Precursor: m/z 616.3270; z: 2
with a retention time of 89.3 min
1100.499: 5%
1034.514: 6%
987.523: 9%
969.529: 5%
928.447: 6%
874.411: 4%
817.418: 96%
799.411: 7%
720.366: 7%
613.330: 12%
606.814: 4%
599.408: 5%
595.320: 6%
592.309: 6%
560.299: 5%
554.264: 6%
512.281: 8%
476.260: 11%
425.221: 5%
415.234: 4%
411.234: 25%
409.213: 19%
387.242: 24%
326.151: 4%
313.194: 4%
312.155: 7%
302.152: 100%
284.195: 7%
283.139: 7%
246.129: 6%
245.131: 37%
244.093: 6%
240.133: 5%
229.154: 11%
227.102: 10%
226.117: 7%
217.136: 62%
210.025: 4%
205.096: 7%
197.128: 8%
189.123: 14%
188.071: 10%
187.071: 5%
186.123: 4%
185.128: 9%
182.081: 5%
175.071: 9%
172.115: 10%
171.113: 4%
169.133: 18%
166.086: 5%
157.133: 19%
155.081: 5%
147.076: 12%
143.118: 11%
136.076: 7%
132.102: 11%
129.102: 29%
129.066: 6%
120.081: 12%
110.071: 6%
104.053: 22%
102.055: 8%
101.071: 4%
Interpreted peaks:
- y(1), 205.096
- y(5), 592.309
- y(7), 720.366
- y(8), 817.418
- y(8)++, 409.213
- y(10), 987.523
- b(2), 245.131
- b(3), 302.152
- b(4), 415.234
- y(8)-H2O, 799.411
- a(2), 217.136
- a(4), 387.242
- GA-CO internal, 101.071
- GA internal, 129.066
- IG-CO internal, 143.118
- PG internal, 155.081
- IG internal, 171.113
- GK internal, 186.123
- PGA internal, 226.117
- PGAG internal, 283.139
- IGL internal, 284.195
- PGAGK internal, 411.234
- PGAGKT internal, 512.281
- imm. M, 104.053
Best candidate: MIGLPGAGKTTW (confidence 99%)
Modifications: none; Molecular formula: C56H90N14O15S; Monoisotopic mass: 1230.6431 Da; Share of listed intensity explained: 59%; Organism: Homo sapiens; Measured neutral mass: 1230.639 Da; Peptide ends: one end was not made by the enzyme

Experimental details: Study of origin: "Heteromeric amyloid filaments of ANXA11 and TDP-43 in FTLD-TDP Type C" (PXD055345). The origin of the sample is Homo sapiens. Digest: chymotrypsin. Acquired on Q Exactive Plus with HCD.